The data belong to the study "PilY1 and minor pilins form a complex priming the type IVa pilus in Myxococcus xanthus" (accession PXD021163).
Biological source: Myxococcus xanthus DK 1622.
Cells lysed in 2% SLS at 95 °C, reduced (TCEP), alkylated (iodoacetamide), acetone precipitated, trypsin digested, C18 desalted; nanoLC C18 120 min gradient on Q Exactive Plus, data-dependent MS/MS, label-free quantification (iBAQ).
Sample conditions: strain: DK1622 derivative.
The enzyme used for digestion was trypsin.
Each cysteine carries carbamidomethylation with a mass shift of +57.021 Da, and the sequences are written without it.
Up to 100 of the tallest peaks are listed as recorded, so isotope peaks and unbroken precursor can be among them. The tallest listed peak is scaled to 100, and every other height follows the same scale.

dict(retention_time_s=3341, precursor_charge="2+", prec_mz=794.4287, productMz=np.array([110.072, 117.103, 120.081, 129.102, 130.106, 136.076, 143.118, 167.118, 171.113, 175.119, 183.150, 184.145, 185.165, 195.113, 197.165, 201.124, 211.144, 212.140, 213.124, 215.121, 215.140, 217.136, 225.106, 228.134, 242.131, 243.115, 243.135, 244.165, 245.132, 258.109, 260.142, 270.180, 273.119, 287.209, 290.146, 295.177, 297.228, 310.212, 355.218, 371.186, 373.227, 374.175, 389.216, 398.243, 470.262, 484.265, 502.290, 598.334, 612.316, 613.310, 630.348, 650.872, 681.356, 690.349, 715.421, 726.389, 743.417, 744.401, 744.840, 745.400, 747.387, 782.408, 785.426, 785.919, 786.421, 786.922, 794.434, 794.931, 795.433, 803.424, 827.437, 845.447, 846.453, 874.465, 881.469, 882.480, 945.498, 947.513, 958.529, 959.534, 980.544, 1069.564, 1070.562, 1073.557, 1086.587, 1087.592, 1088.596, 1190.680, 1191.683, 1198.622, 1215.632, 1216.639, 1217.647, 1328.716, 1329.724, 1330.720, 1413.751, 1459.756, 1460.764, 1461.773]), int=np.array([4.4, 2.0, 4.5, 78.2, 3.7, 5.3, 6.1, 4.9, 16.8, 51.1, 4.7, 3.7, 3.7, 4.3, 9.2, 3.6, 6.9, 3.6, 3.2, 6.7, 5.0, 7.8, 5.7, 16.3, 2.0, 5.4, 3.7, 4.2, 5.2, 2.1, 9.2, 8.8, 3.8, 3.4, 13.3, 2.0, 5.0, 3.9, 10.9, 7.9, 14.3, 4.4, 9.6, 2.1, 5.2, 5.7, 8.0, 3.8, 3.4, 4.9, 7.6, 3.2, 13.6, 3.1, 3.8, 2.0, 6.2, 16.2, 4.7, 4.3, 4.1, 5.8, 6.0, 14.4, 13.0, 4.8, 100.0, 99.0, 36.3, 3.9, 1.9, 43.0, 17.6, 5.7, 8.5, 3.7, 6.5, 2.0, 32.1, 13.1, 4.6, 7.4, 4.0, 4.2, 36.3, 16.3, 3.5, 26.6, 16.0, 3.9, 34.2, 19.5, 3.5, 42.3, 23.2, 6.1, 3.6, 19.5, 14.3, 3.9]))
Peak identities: y1 at 175.119, y2 at 290.146, y3 at 389.216, y5 at 630.348, y6 at 744.401, y7 at 845.447, y8 at 958.529, y9 at 1086.587, y10 at 1215.632, y11 at 1328.716, y12 at 1459.756, b2 at 260.142, b3 at 373.227, b6 at 743.417, b12 at 1413.751, y2-NH3 at 273.119, y9-NH3 at 1069.564, b2-H2O at 242.131, b2-NH3 at 243.115, b3-H2O at 355.218, b4-H2O at 484.265, b5-H2O at 612.316, b5-NH3 at 613.310, b6-NH3 at 726.389, b7-NH3 at 827.437, a6 at 715.421, precursor-H2O^2 at 785.426, precursor-NH3^2 at 785.919, precursor^2 at 794.434, int(LT) at 215.140, int(ML-CO) at 217.136, int(LE) at 243.135, int(ML) at 245.132, int(EQ) at 258.109, int(MLE) at 374.175, y6 13C at 745.400, precursor-NH3^2 13C at 786.421, precursor-NH3^2 13C2 at 786.922, precursor^2 13C at 794.931, precursor^2 13C2 at 795.433, y7 13C at 846.453, y8 13C at 959.534, y9-NH3 13C at 1070.562, y9 13C at 1087.592, y9 13C2 at 1088.596, y10 13C at 1216.639, y10 13C2 at 1217.647, y11 13C at 1329.724, y11 13C2 at 1330.720, y12 13C at 1460.764, y12 13C2 at 1461.773
Proposed peptides:
1. KMLEQLTNQLVDR (firm, 99%)
Modifications: none | Calculated monoisotopic mass: 1586.8450 Da | Share of listed intensity explained: 69% | Cleavages seen: 11 of 12 | Stretches of unproven order: Q9-L10
Further peaks fit a co-eluting peptide: AVVQPLVVTPNPEPK (2+, m/z 794.46): b2 at 171.113, y2 at 244.165, b3 at 270.180, b4 at 398.243, y4 at 470.262, y6 at 681.356, y7 at 782.408, y8 at 881.469, y9 at 980.544, y11 at 1190.680